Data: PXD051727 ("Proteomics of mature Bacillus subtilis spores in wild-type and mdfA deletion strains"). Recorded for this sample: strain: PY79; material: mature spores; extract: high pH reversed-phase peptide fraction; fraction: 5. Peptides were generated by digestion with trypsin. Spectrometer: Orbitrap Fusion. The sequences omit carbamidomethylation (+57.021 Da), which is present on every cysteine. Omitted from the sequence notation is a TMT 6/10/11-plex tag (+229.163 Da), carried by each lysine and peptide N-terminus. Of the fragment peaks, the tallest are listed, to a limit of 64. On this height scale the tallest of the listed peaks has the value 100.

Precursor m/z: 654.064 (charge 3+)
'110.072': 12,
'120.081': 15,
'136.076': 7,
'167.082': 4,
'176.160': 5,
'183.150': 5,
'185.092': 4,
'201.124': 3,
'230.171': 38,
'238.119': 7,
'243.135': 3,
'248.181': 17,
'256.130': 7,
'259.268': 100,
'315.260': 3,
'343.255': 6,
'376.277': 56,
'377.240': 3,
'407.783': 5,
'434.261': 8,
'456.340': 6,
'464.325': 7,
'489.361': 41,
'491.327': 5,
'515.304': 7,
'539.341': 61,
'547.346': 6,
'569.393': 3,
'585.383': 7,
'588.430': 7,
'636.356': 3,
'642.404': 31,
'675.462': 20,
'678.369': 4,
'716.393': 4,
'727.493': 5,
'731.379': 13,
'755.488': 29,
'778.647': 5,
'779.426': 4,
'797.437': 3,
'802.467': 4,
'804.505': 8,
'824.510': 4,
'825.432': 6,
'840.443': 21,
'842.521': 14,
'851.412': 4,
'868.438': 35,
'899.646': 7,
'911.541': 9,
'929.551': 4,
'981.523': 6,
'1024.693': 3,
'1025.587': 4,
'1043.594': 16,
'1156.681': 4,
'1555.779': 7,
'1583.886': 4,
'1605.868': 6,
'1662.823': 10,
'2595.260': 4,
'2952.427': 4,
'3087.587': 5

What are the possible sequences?
LLEGISSNLESVLK (very high)

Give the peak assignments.
y1 (376.28) | y2 (489.36) | cleaved tag (230.17) | b4 (642.40) | b5 (755.49) | y4 (675.46) | b8 (1043.59) | b6 (842.52) | b7-H2O (911.54) | y5 (804.51) | b3 (585.38) | y3 (588.43) | b1 (343.26) | b2 (456.34) | a5 (727.49) | b7 (929.55) | b9 (1156.68) | b6-H2O (824.51) | b8-H2O (1025.59) | a1 (315.26)